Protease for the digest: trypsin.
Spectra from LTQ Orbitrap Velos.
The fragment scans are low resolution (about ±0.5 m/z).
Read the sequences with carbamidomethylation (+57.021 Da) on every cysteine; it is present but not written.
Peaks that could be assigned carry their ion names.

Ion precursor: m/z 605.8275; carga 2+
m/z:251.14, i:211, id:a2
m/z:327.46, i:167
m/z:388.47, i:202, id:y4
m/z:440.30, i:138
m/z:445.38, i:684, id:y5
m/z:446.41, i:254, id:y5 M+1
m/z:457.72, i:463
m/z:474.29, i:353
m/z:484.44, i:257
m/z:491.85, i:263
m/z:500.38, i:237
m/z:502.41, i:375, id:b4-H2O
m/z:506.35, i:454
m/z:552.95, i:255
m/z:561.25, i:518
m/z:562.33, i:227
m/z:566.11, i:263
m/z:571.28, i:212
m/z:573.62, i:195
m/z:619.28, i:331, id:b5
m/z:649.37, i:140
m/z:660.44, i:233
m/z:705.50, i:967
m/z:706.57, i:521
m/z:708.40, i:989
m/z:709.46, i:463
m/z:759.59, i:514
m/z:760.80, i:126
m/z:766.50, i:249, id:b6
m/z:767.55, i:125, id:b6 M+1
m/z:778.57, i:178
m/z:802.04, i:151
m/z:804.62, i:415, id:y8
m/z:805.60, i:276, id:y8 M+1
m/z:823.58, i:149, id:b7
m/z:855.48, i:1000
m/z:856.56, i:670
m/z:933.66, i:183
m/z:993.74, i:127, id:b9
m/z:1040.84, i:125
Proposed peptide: DYQLVFGGLAK, probability 80%; alternatively DYQVLFGGLAK, probability 15%
Two adjacent residues could be the other way round.
Observed mass: 1209.640 Da